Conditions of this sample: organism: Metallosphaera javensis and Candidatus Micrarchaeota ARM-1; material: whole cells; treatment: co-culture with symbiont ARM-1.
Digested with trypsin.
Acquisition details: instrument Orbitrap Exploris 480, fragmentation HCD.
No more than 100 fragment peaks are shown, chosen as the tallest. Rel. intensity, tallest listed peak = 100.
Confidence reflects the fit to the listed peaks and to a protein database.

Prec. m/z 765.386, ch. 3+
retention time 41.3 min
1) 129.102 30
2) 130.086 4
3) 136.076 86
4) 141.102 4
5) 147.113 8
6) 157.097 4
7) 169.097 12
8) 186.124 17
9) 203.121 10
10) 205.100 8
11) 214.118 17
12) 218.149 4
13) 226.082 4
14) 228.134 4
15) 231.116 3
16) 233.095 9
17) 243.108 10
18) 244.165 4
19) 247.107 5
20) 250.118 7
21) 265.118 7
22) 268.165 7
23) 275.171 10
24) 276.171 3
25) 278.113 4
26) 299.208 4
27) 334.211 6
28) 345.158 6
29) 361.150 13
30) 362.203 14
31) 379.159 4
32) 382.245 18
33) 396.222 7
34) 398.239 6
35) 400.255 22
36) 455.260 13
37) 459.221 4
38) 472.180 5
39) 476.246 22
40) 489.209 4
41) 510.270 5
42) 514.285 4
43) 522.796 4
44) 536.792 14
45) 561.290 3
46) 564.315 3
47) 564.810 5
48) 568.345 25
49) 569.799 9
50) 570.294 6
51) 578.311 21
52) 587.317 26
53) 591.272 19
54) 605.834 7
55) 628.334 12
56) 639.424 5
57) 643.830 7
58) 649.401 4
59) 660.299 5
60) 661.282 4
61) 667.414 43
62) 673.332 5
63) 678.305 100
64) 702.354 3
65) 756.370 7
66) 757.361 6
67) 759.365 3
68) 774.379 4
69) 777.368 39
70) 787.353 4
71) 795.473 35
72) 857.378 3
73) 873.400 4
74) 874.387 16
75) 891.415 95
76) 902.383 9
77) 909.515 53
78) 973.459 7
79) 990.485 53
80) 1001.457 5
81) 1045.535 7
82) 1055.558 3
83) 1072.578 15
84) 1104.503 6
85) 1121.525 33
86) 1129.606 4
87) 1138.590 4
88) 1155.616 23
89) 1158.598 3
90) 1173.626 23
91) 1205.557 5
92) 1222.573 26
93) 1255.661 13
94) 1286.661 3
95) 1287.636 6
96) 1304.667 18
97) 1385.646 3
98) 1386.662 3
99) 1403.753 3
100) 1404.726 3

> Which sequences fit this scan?
KGLTPAVQNYTMVNVSDNSGAK
Chance of being right: 99%

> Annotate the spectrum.
y1 147.113
y2 218.149
y3 275.171
y4 362.203
y5 476.246
y6 591.272
y7 678.305
y8 777.368
y9 891.415
y10 990.485
y11 1121.525
y12 1222.573
y13 1385.646
b2 186.124
b3 299.208
b4 400.255
b6 568.345
b7 667.414
b7++ 334.211
b8 795.473
b8++ 398.239
b9 909.515
b9++ 455.260
b10 1072.578
b10++ 536.792
b11 1173.626
b11++ 587.317
b12 1304.667
y1-H2O 129.102
y1-NH3 130.086
y5-NH3 459.221
y7-H2O 660.299
y7-NH3 661.282
y8-H2O 759.365
y9-H2O 873.400
y9-NH3 874.387
y10-NH3 973.459
y11-NH3 1104.503
b2-NH3 169.097
b3-H2O++ 141.102
b4-H2O 382.245
b7-H2O 649.401
b10-NH3 1055.558
b11-H2O 1155.616
b11-H2O++ 578.311
b12-H2O 1286.661
b12-NH3 1287.636
b12-H2O++ 643.830
int(MV-CO) 203.121
int(TM-CO) 205.100
int(VN) 214.118
int(VQ) 228.134
int(MV) 231.116
int(TM) 233.095
int(QN) 243.108
int(YT-H2O) 247.107
int(NY-CO) 250.118
int(YT) 265.118
int(PAV) 268.165
int(NY) 278.113
int(MVN) 345.158
int(NYT-H2O) 361.150
int(NYT) 379.159
int(PAVQ) 396.222
int(PAVQN) 510.270
int(PAVQNY) 673.332
imm. Y 136.076

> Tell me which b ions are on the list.
b2, b3, b4, b6, b7, b8, b9, b10, b11 and b12.